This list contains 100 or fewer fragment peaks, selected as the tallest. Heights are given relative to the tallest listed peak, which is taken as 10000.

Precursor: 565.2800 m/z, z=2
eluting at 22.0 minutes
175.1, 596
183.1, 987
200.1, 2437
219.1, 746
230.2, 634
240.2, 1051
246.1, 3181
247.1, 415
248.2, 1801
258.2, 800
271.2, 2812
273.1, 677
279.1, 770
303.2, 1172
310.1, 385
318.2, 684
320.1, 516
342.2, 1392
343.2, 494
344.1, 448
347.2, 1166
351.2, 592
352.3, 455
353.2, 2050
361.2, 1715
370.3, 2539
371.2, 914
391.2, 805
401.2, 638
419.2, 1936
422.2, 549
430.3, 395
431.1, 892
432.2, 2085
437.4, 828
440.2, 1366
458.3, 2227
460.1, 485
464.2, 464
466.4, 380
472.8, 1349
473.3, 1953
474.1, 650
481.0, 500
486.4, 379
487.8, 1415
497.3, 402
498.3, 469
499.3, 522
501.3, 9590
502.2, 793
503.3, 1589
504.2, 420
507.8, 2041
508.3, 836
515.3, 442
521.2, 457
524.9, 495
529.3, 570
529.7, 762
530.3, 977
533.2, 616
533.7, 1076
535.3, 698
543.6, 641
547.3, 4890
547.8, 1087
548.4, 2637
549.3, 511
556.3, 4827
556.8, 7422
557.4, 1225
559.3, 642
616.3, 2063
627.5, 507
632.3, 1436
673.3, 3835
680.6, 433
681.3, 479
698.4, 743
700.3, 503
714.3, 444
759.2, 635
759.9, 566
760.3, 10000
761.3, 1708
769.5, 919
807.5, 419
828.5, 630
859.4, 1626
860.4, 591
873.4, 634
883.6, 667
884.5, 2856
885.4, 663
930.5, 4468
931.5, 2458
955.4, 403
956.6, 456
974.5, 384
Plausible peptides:
1. AQAVQEAADAR (confident, 99%)
Mods: none
Formula: C45H76N16O18
Intensity explained: 41%
Bond coverage: 9 of 10
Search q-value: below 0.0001
Source protein: Ubiquitin-like domain-containing protein (AB1Y20_019275, A0AB34JUI3)
Taxon: Prymnesium parvum
Observed mass: 1128.545 Da
Order taken from the database: A1-Q2
Matched peaks: y1 = 175.1 | b2-NH3 = 183.1 | b2 = 200.1 | y2 = 246.1 | b3 = 271.2 | a4 = 342.2 | b4-NH3 = 353.2 | y3 = 361.2 | b4 = 370.3 | b4 isotope = 371.2 | y4 = 432.2 | b5 = 498.3 | y5 = 503.3 | y5 isotope = 504.2 | parent-H2O++ = 556.3 | b6 = 627.5 | y6 = 632.3 | b7-NH3 = 681.3 | b7 = 698.4 | y7 = 760.3 | y7 isotope = 761.3 | b8 = 769.5 | y8 = 859.4 | y8 isotope = 860.4 | b9 = 884.5 | b9 isotope = 885.4 | y9 = 930.5 | y9 isotope = 931.5 | b10 = 955.4

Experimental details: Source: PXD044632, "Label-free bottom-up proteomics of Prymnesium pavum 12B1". The sample is from Prymnesium parvum. Digest: trypsin. Spectra were recorded on Orbitrap Fusion using CID fragmentation. Expect fragment mass errors of up to 0.5 m/z.